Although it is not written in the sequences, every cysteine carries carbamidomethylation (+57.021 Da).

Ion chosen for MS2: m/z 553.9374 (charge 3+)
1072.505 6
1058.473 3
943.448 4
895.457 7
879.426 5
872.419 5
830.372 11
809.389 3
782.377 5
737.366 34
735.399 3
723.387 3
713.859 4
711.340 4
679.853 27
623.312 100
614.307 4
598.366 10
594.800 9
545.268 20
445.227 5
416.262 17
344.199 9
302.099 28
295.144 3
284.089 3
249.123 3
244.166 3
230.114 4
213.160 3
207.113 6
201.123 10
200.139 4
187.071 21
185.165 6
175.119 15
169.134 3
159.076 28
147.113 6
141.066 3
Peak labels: 175.119 -> y1 | 416.262 -> y4 | 344.199 -> y6 2+ | 445.227 -> y8 2+ | 545.268 -> y10 2+ | 594.800 -> y11 2+ | 623.312 -> y12 2+ | 679.853 -> y13 2+ | 737.366 -> y14 2+ | 187.071 -> b2 | 302.099 -> b3 | 872.419 -> y8-NH3 | 1072.505 -> y10-NH3 | 614.307 -> y12-H2O 2+ | 284.089 -> b3-H2O | 159.076 -> a2
Peptide call: DADIGVAESN[Deamidated]RDAGIR [98%]
Modified residues: deamidation on N10
Molecular formula: C66H110N22O28
Monoisotopic mass: 1658.7860 Da
Error: +2.6 ppm
Backbone bonds with an ion: 9 of 15
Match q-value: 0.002
Precursor neutral mass: 1658.790 Da
Residues the ladder does not order: D1-A2, A7-E8, S9-N10, R11-D12, A13-I15

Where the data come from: Digestion was done with trypsin. Acquisition was done on Orbitrap Fusion Lumos.